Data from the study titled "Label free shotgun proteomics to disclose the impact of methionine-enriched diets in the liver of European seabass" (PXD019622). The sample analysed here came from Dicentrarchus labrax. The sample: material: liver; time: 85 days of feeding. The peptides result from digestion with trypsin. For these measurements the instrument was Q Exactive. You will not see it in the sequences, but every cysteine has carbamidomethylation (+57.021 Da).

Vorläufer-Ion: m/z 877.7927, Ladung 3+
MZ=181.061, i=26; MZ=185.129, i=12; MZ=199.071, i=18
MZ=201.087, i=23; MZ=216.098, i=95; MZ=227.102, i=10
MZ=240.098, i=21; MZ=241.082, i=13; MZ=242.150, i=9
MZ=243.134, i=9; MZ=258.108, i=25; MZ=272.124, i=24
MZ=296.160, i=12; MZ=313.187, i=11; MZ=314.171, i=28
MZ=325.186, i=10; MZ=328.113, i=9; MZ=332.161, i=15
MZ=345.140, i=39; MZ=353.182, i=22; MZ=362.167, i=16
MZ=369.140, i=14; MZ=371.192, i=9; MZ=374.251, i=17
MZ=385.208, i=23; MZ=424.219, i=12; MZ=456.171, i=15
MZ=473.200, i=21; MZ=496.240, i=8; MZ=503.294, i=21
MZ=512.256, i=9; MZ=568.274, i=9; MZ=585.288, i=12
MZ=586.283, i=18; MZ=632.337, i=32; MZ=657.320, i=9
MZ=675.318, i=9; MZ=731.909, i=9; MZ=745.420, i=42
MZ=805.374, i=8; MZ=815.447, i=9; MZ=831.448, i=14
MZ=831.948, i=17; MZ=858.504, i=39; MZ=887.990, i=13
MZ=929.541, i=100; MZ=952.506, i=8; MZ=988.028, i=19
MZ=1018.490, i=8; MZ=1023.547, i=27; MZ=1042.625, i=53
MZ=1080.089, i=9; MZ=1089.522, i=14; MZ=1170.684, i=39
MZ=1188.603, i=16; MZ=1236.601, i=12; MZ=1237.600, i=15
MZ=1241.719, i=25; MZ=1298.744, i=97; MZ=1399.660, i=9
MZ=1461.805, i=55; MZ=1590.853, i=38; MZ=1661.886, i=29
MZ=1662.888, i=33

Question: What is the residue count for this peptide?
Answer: Length: 24 residues.

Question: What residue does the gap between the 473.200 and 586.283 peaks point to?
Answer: The spacing comes out at 113.083. That corresponds to leucine or isoleucine (L/I), residue mass 113.084.

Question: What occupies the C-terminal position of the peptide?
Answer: It is arginine (R).

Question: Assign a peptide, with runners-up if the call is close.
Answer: SQEQLAAELAEYGAQIALLEEAKR - 0.99

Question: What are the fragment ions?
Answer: 929.541: y8, 1298.744: y12, 216.098: b2, 1461.805: y13, 1042.625: y9, 745.420: y6, 1170.684: y10, 345.140: b3, 858.504: y7, 1590.853: y14, 1662.888: y15 13C, 632.337: y5, 1661.886: y15, 314.171: internal AEL, 1023.547: y19(2+), 258.108: internal QE, 1241.719: y11, 272.124: internal AAE, 385.208: internal LAAE, 201.087: internal AE, 353.182: internal EQL-H2O, 473.200: b4, 240.098: internal QE-H2O, 503.294: y4, 988.028: y18(2+), 199.071: b2-NH3, 586.283: b5, 374.251: y3, 831.948: y15(2+) 13C, 456.171: b4-NH3, 831.448: y15(2+), 887.990: y16(2+), 185.129: internal LA, 296.160: internal AEL-H2O, 313.187: internal QLA, 242.150: internal QL, 657.320: b6, 328.113: b3-NH3, 1080.089: y20(2+), 243.134: internal EL, 568.274: b5-H2O, 371.192: internal EQL, 952.506: y17(2+)
Likely also present: SVPAYFAETLYYAMK (2+, m/z 877.43): 512.256: y4, 675.318: y5, 1018.490: y8, 1089.522: y9, 1236.601: y10, 1399.660: y11